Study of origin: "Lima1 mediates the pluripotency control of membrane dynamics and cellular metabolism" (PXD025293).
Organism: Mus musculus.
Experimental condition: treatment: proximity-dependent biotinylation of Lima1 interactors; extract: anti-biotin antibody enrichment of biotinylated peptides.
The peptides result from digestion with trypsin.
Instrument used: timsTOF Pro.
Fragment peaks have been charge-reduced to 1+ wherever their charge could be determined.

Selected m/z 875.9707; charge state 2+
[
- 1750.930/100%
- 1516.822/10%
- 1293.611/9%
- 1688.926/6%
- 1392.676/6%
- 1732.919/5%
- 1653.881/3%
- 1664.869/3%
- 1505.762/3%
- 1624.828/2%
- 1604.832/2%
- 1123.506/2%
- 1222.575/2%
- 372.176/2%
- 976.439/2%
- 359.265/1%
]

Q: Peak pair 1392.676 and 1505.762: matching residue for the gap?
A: Taking the difference yields 113.086, in agreement with leucine or isoleucine (L/I), residue mass 113.084.

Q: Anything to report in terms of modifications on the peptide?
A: Nope.

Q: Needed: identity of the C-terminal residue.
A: Lysine, written K.

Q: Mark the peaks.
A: y3 +LVK 359.265, y14 1516.822, y15 +H 1653.881, b3 +PHH 372.176, b9 976.439, b10 +F 1123.506, b11 +V 1222.575, b12 +A 1293.611, b13 +V 1392.676, b14 +L 1505.762, b15 +V 1604.832, precursor 1750.930

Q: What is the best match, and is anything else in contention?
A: PHHQNTGGFFVAVLVK - 0.99

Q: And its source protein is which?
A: RNA cytosine C(5)-methyltransferase NSUN2 (Nsun2, Q1HFZ0), residues 414 to 429.

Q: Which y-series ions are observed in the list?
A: y3, y14 and y15.